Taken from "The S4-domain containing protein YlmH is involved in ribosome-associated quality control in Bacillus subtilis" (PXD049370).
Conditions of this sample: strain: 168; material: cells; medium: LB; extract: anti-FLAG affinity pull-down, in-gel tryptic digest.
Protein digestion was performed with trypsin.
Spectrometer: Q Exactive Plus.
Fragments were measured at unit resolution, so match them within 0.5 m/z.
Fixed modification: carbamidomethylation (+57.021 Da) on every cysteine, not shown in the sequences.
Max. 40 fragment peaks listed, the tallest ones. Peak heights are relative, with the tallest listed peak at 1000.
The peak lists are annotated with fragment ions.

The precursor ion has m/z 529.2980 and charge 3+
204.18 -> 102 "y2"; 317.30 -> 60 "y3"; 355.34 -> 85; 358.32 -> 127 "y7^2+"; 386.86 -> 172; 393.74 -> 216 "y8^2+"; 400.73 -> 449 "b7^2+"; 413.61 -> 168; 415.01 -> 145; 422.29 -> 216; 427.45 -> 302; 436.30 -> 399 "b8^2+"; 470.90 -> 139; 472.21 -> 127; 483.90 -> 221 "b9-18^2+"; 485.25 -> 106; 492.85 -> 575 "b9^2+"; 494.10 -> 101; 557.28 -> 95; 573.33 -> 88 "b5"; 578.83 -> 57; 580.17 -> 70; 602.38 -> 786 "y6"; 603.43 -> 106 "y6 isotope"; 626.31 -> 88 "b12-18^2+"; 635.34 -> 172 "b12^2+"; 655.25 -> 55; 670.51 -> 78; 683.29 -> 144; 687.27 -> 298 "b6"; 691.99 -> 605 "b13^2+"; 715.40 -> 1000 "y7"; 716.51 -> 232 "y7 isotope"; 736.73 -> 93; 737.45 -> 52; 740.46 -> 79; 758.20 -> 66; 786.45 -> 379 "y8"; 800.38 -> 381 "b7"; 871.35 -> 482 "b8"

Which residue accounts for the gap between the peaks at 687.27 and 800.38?
Peak-to-peak difference 113.11; matches leucine or isoleucine (L/I), residue mass 113.08.

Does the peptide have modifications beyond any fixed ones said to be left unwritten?
No.

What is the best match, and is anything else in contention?
- DKESINIAIADVIGK [99%]

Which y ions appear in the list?
y2, y3, y6, y7 and y8.

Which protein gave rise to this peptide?
Phosphoserine phosphatase RsbU (rsbU, P40399), residues 144 to 158.

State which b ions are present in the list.
b5, b6, b7, b8, b9, b12 and b13.